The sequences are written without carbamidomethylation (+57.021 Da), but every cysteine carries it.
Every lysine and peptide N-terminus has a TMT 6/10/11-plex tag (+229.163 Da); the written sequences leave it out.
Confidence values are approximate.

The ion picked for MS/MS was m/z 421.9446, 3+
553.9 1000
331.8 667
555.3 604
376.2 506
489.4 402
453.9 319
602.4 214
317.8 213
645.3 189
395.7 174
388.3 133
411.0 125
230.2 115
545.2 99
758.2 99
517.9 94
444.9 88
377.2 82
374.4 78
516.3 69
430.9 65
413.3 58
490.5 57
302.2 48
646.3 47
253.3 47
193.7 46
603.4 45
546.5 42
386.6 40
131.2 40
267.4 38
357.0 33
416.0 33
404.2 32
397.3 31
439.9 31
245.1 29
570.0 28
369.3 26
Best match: TPPHLLK
Certainty: 65%
Lower-ranked matches: FGDLILK (20%)
Observed mass: 1262.812 Da
Interpreted peaks (first sequence):
y2 2+ 245.1
b4 2+ 331.8
y1 376.2
y1 isotope 377.2
b5 2+ 388.3
b6 2+ 444.9
y2 489.4
y2 isotope 490.5
y3 602.4
y3 isotope 603.4

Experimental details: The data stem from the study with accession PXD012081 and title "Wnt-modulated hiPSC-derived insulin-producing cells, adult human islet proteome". The sample was taken from Homo sapiens. The sample: run type: fraction series; material: hiPSC-derived pancreatic endocrine cells and adult pancreatic islets (mixed in TMT pool); extract: basic pH reversed-phase peptide fraction. Digestion was done with trypsin. The instrument in this experiment was Orbitrap Fusion; ions were fragmented by CID. The fragment scans are low resolution (about ±0.5 m/z).